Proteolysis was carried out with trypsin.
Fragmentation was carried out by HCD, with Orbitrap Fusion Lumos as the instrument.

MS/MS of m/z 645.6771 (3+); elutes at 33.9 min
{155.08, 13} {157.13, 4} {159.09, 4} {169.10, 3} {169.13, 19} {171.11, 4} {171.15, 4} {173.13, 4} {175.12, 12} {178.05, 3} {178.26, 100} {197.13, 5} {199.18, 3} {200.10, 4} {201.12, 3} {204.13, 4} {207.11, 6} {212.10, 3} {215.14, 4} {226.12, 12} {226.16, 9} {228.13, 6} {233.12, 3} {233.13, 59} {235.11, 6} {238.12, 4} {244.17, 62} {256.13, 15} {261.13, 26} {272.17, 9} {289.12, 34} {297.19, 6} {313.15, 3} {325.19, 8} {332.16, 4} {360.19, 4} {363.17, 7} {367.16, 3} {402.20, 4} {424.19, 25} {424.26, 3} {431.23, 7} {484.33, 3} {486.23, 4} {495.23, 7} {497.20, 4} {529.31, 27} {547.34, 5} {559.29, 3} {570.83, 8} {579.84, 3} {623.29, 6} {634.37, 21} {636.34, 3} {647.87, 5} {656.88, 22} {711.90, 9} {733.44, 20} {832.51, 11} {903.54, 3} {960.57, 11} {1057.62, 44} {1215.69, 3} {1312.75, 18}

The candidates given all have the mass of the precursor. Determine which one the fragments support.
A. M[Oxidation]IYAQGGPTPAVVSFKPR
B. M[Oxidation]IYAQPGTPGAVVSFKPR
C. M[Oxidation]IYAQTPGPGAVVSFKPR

Best fit: B
The b and y ion matches total 13 for A, 18 for B and 16 for C.

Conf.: near certain, 99%
Fragment matches: 155.08 int(PG), 171.11 int(AV), 175.12 y1, 197.13 b2-CH4SO, 200.10 int(AQ), 207.11 int(YA-CO), 226.12 int(QP), 226.16 int(KP), 228.13 int(GAV), 233.13 a2, 235.11 int(YA), 238.12 int(PGT-H2O), 256.13 int(PGT), 261.13 b2, 272.17 y2, 313.15 int(GTPG), 325.19 int(PGAV), 360.19 b3-CH4SO, 363.17 int(YAQ), 424.19 b3, 424.26 int(PGAVV), 431.23 b4-CH4SO, 495.23 b4, 529.31 y10²⁺, 547.34 y4, 559.29 b5-CH4SO, 570.83 y11-H2O²⁺, 579.84 y11²⁺, 623.29 b5, 634.37 y5, 647.87 y13-H2O²⁺, 656.88 y13²⁺, 711.90 y14-H2O²⁺, 733.44 y6, 832.51 y7, 903.54 y8, 960.57 y9, 1057.62 y10, 1215.69 y12, 1312.75 y13